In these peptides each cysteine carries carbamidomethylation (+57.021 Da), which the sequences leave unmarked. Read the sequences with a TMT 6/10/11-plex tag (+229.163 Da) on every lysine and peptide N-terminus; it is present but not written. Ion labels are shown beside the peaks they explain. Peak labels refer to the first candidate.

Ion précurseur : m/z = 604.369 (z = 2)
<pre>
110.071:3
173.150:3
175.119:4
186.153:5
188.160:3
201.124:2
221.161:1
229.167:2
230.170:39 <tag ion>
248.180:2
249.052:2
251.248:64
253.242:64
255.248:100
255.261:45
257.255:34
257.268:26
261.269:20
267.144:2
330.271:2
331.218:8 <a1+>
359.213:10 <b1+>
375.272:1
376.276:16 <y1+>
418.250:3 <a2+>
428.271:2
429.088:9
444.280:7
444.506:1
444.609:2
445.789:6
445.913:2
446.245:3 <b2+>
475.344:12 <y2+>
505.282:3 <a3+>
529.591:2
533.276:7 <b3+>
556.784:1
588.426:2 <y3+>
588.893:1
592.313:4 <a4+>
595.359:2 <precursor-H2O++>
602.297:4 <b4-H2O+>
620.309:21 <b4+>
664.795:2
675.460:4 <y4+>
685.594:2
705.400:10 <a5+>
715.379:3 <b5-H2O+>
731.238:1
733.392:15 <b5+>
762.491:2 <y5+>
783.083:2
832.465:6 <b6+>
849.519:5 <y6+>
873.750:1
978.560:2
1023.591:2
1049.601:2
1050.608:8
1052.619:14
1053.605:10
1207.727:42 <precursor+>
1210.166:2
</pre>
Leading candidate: ESSSIVK
Reliability: 99%
Competing matches: none
PTMs: only the fixed ones; Calculated mass: 1206.7225 Da; Bonds covered: 6 of 6; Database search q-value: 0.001

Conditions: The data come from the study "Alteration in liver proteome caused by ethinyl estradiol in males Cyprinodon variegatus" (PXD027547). Species: Cyprinodon variegatus. The sample was digested using trypsin. Instrument used: LTQ Orbitrap Elite.